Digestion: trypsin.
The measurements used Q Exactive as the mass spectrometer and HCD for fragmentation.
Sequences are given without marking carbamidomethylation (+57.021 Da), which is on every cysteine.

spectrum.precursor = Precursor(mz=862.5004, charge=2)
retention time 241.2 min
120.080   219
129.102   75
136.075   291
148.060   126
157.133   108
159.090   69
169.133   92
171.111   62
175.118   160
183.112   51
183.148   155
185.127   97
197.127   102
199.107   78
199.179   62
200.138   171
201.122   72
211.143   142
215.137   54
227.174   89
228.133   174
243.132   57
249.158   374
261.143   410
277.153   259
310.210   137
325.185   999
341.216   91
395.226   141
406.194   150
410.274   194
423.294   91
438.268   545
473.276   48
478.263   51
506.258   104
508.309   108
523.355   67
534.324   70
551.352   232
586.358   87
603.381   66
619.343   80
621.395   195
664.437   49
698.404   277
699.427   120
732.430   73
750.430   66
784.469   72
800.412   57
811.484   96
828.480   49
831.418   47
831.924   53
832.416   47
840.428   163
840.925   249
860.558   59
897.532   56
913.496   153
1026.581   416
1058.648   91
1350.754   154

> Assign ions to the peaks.
148.06 y1 +E; 261.14 y2 +L; 698.40 y6; 811.48 y7 +L; 277.15 b2 +YI; 406.19 b3 +E; 800.41 b7; 913.50 b8 +L; 1026.58 b9 +L; 1350.75 b12 +PIN; 243.13 y2-H2O; 249.16 a2; 310.21 internal PVL; 325.19 internal PIN; 341.22 internal INI; 395.23 internal PTPV; 423.29 internal PVLL; 438.27 internal LPIN; 508.31 internal PTPVL; 551.35 internal PINIL; 621.40 internal PTPVLL; 136.08 Y immonium

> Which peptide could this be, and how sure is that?
YIEPTPVLLPINILE (0.99)

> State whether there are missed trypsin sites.
Missed sites: 0.

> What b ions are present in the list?
b2, b3, b7, b8, b9 and b12.